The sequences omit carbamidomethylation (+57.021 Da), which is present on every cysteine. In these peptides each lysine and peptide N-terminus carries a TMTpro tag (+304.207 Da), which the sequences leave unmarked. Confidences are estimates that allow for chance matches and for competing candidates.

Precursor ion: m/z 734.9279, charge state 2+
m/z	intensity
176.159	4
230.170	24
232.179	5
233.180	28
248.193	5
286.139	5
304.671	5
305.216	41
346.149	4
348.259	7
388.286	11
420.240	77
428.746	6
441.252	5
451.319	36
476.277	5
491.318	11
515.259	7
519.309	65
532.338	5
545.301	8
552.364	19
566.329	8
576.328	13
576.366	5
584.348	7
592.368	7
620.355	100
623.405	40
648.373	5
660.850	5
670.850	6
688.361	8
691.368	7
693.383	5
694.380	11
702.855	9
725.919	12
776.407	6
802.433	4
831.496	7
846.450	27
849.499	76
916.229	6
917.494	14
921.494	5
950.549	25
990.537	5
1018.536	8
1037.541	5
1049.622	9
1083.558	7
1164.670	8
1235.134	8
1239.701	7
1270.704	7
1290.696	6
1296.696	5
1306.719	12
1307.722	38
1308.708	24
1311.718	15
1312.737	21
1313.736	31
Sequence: DVTPEATK (confidence 99%)
PTMs: only the fixed ones
Calculated monoisotopic mass: 1467.8430 Da
Error: -1.2 ppm
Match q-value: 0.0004
Protein match: Gephyrin (GPHN, Q9NQX3)
Residues: 94-101
Organism: Homo sapiens
Stretches of unproven order: P4-E5
Annotated peaks:
mz,ion
305.22,intact tag
420.24,b1
451.32,y1
491.32,a2
519.31,b2
552.36,y2
592.37,a3
620.36,b3
623.41,y3
725.92,p-18(2+)
831.50,y5-18
846.45,b5
849.50,y5
917.49,b6
950.55,y6
990.54,a7
1018.54,b7
1049.62,y7

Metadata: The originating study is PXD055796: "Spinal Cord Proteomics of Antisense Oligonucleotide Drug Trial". Sample from Homo sapiens. The sample: run type: fraction series; material: spinal cord tissue; extract: high-pH reversed-phase peptide fraction; fraction: 60. The protease used was trypsin. Setup: Orbitrap Astral, HCD.